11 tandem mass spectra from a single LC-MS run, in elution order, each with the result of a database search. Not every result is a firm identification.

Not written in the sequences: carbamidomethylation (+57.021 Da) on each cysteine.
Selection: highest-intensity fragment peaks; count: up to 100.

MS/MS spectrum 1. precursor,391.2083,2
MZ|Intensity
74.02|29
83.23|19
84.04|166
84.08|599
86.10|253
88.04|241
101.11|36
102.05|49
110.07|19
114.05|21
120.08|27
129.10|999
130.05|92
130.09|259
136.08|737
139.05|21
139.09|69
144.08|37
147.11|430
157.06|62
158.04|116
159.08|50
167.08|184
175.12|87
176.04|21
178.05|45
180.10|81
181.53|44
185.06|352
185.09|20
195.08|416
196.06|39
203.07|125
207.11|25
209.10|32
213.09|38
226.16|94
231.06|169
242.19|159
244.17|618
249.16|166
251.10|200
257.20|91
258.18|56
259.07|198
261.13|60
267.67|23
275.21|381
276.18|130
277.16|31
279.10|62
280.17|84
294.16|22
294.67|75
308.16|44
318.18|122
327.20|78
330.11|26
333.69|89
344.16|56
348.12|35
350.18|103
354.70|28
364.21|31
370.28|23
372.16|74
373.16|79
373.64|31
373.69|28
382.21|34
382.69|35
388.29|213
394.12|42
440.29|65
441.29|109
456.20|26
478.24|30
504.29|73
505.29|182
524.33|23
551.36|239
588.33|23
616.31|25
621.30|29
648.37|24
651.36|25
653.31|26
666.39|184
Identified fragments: none made
Candidates: not identified
Observed mass: 780.402 Da

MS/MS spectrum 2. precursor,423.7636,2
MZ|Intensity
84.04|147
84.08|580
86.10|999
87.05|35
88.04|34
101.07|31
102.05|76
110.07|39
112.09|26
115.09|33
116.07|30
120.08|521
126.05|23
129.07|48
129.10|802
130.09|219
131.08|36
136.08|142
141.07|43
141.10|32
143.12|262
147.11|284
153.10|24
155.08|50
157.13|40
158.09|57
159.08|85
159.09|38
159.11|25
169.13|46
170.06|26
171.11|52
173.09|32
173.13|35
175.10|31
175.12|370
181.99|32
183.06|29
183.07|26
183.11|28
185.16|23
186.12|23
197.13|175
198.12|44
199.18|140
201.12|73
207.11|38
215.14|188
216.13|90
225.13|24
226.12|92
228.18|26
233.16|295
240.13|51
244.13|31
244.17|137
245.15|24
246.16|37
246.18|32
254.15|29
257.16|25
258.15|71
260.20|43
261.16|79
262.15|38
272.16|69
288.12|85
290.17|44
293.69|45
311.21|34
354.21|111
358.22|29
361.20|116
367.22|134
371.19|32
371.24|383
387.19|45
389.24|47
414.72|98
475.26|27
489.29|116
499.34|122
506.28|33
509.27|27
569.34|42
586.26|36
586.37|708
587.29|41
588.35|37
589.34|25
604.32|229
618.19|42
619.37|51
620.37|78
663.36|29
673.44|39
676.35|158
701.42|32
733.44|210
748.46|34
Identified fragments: immonium K-NH3 = 84.08, immonium L/I = 86.10, immonium R-NH3 = 112.09, immonium F = 120.08, y1-NH3 = 158.09, y1 = 175.12, a2 = 233.16, y2-NH3 = 257.16, b2 = 261.16, y5++ = 293.69, y3-NH3 = 354.21, y6-H2O++ = 358.22, y6++ = 367.22, y3 = 371.24, y4 = 499.34, y5-NH3 = 569.34, y5 = 586.37, y6 = 733.44
Candidates:
* LFSKPVR	0.75
Observed mass: 845.513 Da

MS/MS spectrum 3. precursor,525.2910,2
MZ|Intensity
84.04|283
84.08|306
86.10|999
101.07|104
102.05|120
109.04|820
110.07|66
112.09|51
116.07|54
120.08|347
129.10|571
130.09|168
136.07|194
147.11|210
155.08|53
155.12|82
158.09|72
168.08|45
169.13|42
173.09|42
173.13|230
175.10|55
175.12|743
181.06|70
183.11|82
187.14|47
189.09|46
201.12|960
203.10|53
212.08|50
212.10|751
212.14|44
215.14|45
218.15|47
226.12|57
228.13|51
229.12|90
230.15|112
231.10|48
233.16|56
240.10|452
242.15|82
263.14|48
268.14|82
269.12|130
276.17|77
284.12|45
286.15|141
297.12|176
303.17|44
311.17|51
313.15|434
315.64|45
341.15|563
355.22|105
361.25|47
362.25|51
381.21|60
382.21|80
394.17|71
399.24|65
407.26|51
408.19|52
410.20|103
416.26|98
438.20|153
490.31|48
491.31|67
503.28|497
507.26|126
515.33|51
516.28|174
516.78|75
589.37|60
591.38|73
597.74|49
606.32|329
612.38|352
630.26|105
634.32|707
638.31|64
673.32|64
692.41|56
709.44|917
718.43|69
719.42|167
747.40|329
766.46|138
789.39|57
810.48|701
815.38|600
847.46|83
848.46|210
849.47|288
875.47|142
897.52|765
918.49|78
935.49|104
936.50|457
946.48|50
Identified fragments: none made
Candidates: no confident match
Observed mass: 1048.567 Da

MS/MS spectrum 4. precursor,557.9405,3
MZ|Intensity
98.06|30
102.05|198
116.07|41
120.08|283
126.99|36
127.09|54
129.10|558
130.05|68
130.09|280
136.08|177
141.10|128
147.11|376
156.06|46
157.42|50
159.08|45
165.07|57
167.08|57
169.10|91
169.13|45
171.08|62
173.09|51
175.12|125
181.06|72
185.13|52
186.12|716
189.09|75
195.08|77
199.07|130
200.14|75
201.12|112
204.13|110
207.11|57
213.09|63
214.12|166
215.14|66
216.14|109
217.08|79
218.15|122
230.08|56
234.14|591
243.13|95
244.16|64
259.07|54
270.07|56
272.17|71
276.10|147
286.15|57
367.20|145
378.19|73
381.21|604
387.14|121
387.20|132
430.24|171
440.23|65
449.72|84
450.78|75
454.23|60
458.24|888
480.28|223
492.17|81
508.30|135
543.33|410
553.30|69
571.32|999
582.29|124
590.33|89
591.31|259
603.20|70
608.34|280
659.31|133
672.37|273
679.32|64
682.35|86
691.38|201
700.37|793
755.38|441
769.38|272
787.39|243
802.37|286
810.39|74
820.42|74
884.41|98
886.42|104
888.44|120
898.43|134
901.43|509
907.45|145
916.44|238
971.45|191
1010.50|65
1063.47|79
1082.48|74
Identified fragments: none made
Candidates: no confident match
Observed mass: 1670.800 Da

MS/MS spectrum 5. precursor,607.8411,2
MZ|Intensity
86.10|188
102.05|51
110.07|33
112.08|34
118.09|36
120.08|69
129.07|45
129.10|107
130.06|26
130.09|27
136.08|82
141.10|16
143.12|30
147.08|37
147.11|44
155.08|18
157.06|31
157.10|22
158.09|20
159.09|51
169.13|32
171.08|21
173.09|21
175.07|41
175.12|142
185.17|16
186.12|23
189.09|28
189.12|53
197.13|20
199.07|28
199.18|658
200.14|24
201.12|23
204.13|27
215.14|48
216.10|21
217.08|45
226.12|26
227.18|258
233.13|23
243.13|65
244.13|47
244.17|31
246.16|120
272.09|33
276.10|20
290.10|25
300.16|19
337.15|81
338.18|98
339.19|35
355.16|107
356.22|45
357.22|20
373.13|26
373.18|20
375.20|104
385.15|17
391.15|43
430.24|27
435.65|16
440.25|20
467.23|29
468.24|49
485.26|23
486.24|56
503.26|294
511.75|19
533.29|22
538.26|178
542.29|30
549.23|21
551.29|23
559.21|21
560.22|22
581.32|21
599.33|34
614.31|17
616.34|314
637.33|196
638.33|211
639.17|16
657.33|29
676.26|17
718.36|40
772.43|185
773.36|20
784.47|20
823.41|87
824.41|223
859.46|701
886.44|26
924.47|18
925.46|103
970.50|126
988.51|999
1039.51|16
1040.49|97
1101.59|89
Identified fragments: immonium L/I = 86.10, immonium E = 102.05, y1-NH3 = 158.09, y1 = 175.12, a2 = 199.18, int IS = 201.12, int LE-CO = 215.14, int SQ = 216.10, b2 = 227.18, int LE = 243.13, b3 = 356.22, y7++ = 430.24, b4 = 485.26, y8-NH3++ = 486.24, y9-H2O++ = 542.29, precursor-NH3++ = 599.33, y7 = 859.46, y8-H2O = 970.50, y8 = 988.51, y9 = 1101.59
Candidates:
* LLEEISQINR	0.65
Observed mass: 1213.668 Da
Likely interfering peptide: SSDTWVAEYR, charge 2, m/z 607.28; its peaks: b2 = 175.07, b3 = 290.10, y2 = 338.18, b4 = 391.15, y3 = 467.23, y4 = 538.26, y5 = 637.33, y6 = 823.41

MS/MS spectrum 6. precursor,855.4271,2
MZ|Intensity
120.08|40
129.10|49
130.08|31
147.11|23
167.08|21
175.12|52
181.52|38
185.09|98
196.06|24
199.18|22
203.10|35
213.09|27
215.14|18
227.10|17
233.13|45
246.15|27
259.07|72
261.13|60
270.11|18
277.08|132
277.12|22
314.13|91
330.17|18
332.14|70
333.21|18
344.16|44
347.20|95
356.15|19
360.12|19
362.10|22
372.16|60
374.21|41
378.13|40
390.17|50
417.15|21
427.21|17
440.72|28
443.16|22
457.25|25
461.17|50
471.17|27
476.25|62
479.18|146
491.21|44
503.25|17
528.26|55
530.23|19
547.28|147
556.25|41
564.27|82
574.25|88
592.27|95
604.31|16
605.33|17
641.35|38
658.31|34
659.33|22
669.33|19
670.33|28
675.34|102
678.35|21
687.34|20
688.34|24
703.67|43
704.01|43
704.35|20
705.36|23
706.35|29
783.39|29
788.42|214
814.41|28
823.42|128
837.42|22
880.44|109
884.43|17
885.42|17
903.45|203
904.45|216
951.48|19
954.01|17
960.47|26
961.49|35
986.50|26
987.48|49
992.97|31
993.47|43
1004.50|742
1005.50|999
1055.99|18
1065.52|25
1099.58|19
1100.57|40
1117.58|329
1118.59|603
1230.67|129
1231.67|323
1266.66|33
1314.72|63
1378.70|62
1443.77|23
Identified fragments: none made
Candidates: unidentified
Observed mass: 1708.840 Da
Part of the spectrum fits: TTEM(ox)LITDLQAETAR, charge 2, m/z 854.93; its peaks: y1 = 175.12, b2 = 203.10, y2 = 246.15, b3 = 332.14, y3 = 347.20, y4 = 476.25, b4 = 479.18, y5 = 547.28, b5 = 592.27, y6 = 675.34, y7 = 788.42, y8 = 903.45, y9 = 1004.50, y10 = 1117.58, y11 = 1230.67

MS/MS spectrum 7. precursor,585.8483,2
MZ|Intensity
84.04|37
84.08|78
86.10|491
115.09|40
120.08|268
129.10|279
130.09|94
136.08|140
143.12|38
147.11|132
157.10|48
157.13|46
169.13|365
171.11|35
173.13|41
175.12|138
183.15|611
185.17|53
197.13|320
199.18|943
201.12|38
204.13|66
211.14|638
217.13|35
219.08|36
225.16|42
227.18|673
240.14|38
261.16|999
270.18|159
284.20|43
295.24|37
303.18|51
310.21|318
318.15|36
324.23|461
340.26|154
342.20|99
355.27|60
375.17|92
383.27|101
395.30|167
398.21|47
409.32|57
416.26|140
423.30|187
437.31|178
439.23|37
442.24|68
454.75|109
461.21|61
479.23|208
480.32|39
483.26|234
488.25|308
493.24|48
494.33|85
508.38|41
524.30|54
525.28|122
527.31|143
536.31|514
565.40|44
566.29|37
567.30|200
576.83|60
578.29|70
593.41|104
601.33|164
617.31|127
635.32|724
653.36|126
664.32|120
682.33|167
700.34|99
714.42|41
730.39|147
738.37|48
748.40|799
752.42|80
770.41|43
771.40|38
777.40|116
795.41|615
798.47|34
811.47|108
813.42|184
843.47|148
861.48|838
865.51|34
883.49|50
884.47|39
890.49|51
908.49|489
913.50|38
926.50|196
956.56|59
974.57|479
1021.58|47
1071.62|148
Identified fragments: none made
Candidates: unidentified
Observed mass: 1169.682 Da

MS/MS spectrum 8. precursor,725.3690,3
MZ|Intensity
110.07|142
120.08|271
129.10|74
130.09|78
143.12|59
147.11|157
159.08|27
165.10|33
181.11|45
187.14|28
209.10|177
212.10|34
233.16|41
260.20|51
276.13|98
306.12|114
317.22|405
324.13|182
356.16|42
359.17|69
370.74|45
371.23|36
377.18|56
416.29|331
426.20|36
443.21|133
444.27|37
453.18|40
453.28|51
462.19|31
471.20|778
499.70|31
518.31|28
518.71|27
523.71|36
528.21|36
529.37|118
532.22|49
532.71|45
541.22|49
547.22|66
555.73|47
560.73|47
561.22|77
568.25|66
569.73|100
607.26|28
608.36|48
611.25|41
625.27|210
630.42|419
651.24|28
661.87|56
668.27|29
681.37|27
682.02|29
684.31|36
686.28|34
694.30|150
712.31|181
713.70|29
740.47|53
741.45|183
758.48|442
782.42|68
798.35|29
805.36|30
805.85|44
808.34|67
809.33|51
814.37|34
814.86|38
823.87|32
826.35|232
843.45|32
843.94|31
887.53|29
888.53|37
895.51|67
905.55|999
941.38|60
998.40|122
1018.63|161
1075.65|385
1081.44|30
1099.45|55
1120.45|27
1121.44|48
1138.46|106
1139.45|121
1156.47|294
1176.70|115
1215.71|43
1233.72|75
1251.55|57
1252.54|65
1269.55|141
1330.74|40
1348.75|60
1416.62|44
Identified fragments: none made
Candidates: unknown
Observed mass: 2173.085 Da

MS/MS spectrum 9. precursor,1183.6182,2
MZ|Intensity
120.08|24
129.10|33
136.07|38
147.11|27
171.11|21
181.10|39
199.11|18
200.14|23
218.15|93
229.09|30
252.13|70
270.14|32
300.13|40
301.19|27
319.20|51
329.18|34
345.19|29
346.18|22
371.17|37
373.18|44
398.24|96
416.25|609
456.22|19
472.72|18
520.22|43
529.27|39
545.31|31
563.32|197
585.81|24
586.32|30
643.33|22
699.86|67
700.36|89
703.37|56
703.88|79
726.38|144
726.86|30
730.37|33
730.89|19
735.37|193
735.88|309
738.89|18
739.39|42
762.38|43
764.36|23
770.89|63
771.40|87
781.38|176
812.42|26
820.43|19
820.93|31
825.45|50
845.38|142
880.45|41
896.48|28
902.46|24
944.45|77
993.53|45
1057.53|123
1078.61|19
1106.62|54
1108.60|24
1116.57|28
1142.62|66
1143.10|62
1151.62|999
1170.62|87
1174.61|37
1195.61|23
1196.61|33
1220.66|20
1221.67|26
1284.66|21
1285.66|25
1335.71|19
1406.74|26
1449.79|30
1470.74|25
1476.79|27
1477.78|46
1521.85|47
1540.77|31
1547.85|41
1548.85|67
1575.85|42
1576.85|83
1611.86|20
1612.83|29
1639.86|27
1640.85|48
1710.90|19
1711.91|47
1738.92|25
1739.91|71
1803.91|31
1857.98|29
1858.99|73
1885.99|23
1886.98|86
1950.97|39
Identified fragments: none made
Candidates: unknown
Observed mass: 2365.222 Da
Part of the spectrum fits: RSEM(ox)PLDVLINNAAVYFPTAK, charge 2, m/z 1183.12; its peaks: y1 = 147.11, y2 = 218.15, y3 = 319.20, b3 = 373.18, y4 = 416.25, b4 = 520.22, y5 = 563.32, y6 = 726.38, y7 = 825.45, b7 = 845.38, y8 = 896.48, b8 = 944.45, b9 = 1057.53, b10 = 1170.62, y11 = 1195.61, b11 = 1284.66, b15 = 1639.86

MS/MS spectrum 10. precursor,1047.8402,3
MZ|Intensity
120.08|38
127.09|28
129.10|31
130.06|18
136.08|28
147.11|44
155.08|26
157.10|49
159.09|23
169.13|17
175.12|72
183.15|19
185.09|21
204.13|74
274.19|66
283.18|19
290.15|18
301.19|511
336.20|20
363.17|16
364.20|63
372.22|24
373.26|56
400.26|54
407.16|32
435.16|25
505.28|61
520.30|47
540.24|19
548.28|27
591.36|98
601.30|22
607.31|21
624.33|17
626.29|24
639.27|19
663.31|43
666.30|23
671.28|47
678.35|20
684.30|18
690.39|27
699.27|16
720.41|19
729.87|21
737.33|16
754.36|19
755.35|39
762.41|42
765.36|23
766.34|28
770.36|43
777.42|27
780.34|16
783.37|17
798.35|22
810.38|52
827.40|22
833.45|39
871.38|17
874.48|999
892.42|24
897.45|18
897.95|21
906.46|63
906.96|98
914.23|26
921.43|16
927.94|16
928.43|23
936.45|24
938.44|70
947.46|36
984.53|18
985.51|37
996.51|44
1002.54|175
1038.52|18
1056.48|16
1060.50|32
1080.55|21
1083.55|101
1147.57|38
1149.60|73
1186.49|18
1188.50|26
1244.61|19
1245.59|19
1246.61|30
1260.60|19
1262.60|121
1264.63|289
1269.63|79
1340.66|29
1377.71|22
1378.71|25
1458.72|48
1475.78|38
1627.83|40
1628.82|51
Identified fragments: none made
Candidates: unknown
Observed mass: 3140.499 Da

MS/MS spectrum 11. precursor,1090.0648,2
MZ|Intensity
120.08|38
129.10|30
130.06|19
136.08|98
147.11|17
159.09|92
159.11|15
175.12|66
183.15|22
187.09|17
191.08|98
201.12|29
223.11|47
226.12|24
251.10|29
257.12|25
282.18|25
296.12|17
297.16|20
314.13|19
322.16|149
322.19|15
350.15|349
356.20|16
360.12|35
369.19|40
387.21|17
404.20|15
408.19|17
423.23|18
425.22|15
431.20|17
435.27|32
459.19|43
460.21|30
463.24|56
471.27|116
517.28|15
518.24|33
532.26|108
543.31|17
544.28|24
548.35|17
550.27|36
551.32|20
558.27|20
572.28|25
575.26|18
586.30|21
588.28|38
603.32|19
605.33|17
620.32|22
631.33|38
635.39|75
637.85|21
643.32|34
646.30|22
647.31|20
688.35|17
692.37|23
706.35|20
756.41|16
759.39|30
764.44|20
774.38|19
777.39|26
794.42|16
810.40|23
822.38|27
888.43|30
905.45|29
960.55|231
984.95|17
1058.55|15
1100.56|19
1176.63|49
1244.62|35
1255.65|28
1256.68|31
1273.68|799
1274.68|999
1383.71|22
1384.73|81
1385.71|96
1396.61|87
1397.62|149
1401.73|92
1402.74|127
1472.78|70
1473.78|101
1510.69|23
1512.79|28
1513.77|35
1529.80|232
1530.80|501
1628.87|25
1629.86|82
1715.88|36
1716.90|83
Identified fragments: immonium F = 120.08, immonium Y = 136.08, immonium W = 159.09, y1 = 175.12, int LS = 201.12, int QP = 226.12, int GAQ = 257.12, int PSE-H2O = 296.12, int AQP = 297.16, int PSE = 314.13, a2 = 322.16, y2 = 322.19, b2 = 350.15, int WLS-H2O = 369.19, int WLS = 387.21, y3 = 435.27, b3 = 463.24, b4-H2O = 532.26, y4 = 548.35, b4 = 550.27, b5-H2O = 631.33, y5 = 635.39, b6-H2O = 688.35, y12-H2O++ = 692.37, y14-H2O++ = 756.41, b7-H2O = 759.39, b7 = 777.39, b8-NH3 = 888.43, b8 = 905.45, y8 = 960.55, y10 = 1176.63, y11 = 1273.68, y11 isotope = 1274.68, y12-NH3 = 1384.73, y12 = 1401.73, y12 isotope = 1402.74, y13 = 1472.78, y13 isotope = 1473.78, y14-NH3 = 1512.79, y14 = 1529.80, y14 isotope = 1530.80, y15 = 1628.87, y15 isotope = 1629.86, y16 = 1715.88, y16 isotope = 1716.90
Candidates:
* YWLSVGAQPSEPVESLLFR selected as M+1	0.90
Cleavages seen: 14 of 18 | Observed mass: 2178.115 Da (M+1 peak)

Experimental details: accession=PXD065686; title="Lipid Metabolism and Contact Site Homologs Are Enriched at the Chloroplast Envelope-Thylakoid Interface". The sample under study is from Lathyrus oleraceus. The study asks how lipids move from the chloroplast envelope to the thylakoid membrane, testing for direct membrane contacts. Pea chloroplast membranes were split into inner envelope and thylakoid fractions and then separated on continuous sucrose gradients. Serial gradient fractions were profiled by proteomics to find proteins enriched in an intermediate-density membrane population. Pea chloroplasts were lysed, and membranes were separated on discontinuous then continuous sucrose gradients. Fractions were TCA-precipitated, gel-loaded and digested in-gel with trypsin. Peptides were run by nano-LC-MS/MS on a CSH C18 column with an Orbitrap Eclipse and searched with Mascot. Sample details: material: chloroplast membrane fraction; extract: sucrose gradient membrane fraction, in-gel tryptic digest. Protease used: trypsin. The mass spectrometer was Orbitrap Eclipse.